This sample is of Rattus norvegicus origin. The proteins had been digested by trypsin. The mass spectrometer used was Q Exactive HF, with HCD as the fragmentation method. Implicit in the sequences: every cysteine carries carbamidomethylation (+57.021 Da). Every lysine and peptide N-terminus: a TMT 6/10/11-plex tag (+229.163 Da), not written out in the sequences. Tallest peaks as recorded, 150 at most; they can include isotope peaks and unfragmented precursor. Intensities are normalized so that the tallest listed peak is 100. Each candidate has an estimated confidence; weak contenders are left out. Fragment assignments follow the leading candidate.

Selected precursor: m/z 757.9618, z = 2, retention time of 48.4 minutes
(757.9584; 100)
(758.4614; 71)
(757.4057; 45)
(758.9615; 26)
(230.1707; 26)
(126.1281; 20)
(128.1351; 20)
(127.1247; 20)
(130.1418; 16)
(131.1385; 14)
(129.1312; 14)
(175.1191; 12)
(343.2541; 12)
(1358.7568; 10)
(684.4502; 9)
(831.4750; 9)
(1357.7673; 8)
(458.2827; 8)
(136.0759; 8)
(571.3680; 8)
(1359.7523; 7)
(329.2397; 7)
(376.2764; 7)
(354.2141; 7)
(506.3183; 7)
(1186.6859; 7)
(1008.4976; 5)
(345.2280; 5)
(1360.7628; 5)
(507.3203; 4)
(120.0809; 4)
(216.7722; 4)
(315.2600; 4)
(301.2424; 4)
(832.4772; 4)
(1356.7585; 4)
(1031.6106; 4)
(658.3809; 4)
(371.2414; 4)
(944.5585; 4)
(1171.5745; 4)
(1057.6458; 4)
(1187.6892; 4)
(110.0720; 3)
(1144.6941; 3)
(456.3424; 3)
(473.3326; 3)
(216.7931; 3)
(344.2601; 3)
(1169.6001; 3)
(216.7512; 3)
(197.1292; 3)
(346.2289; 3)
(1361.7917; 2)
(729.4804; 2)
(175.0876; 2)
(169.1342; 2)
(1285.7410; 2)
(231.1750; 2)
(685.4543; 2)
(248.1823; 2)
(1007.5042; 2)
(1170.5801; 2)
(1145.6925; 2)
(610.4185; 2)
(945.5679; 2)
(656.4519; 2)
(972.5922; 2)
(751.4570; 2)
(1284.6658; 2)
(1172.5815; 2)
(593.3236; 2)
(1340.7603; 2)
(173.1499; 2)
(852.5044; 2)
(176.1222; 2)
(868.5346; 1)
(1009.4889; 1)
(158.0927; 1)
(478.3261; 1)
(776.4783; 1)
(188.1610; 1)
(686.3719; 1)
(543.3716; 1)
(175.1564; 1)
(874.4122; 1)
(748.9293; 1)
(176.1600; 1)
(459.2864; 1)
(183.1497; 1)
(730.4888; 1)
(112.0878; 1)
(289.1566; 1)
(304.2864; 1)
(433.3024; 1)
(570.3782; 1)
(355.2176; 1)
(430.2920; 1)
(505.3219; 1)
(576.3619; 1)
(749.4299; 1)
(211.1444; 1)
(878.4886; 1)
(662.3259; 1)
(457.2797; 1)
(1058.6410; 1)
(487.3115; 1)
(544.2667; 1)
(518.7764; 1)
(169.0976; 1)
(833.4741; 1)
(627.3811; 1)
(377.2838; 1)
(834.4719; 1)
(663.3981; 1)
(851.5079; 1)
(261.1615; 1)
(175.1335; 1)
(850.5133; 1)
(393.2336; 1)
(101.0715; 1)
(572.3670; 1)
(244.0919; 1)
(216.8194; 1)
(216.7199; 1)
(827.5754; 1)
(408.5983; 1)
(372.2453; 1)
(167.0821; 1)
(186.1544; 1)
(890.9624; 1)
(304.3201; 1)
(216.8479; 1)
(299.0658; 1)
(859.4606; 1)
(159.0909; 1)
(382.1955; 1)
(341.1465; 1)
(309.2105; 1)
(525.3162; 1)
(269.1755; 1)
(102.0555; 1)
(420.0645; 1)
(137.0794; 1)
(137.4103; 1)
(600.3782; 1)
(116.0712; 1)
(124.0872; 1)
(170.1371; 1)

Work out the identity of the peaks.
immonium E = 102.0555, immonium R-NH3 = 112.0878, reporter = 126.1281, reporter = 127.1247, reporter = 128.1351, reporter = 129.1312, reporter = 130.1418, reporter = 131.1385, immonium Y = 136.0759, immonium Y M+1 = 137.0794, y(1)-NH3+ = 158.0927, y(1)+ = 175.1191, y(1)+ M+1 = 176.1222, intact tag = 230.1707, intact tag M+1 = 231.1750, a(1)+ = 301.2424, b(1)+ = 329.2397, y(3)-NH3+ = 354.2141, y(3)-NH3+ M+1 = 355.2176, y(3)+ = 371.2414, y(3)+ M+1 = 372.2453, a(2)+ = 430.2920, b(2)+ = 458.2827, b(2)+ M+1 = 459.2864, a(3)+ = 543.3716, b(3)+ = 571.3680, b(3)+ M+1 = 572.3670, a(4)+ = 656.4519, b(4)+ = 684.4502, b(4)+ M+1 = 685.4543, precursor++ = 757.9584, precursor++ M+1 = 758.4614, precursor++ M+2 = 758.9615, y(7)+ = 831.4750, y(7)+ M+1 = 832.4772, y(7)+ M+2 = 833.4741, y(7)+ M+3 = 834.4719, b(6)+ = 868.5346, y(8)+ = 944.5585, y(8)+ M+1 = 945.5679, b(7)+ = 1031.6106, y(9)+ = 1057.6458, y(9)+ M+1 = 1058.6410, b(8)+ = 1144.6941, b(8)+ M+1 = 1145.6925, y(10)+ = 1186.6859, y(10)+ M+1 = 1187.6892

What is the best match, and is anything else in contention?
- VEILPSYIPVR (prob. 99%)

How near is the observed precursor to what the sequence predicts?
Theoretical m/z = 757.9608, thus error = +1.3 ppm.